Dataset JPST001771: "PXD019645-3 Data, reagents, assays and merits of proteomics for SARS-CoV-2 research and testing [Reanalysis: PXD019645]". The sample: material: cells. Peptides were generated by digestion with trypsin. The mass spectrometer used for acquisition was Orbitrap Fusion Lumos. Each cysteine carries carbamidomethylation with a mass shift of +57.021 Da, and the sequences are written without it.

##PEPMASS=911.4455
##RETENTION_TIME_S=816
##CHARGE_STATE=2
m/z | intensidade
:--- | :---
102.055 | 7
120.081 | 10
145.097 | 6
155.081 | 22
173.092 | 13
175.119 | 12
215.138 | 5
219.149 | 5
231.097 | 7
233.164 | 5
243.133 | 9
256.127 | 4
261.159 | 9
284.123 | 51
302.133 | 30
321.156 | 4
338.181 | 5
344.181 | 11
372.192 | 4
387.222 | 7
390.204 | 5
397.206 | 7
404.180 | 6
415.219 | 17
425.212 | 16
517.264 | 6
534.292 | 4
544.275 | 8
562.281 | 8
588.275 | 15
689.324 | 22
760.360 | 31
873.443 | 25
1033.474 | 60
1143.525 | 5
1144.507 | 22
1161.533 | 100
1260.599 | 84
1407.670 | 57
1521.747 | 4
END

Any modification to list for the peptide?
None to report.

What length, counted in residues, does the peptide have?
15 residues in total.

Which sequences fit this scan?
ATELFVQCLATYSYR
How sure: near certain, 99%

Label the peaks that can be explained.
y1	175.12
y2	338.18
y3	425.21
y4	588.28
y5	689.32
y6	760.36
y7	873.44
y8	1033.47
y9	1161.53
y10	1260.60
y11	1407.67
b2	173.09
b3	302.13
b4	415.22
b5	562.28
y2-NH3	321.16
y9-H2O	1143.53
y9-NH3	1144.51
b2-H2O	155.08
b3-H2O	284.12
b4-H2O	397.21
b5-H2O	544.28
a2	145.10
a4	387.22
a5	534.29
int. EL-CO	215.14
int. TE	231.10
int. LF-CO	233.16
int. EL	243.13
int. LF	261.16
int. TEL	344.18
int. ELF-H2O	372.19
int. ELF	390.20
Imm-E	102.06
Imm-F	120.08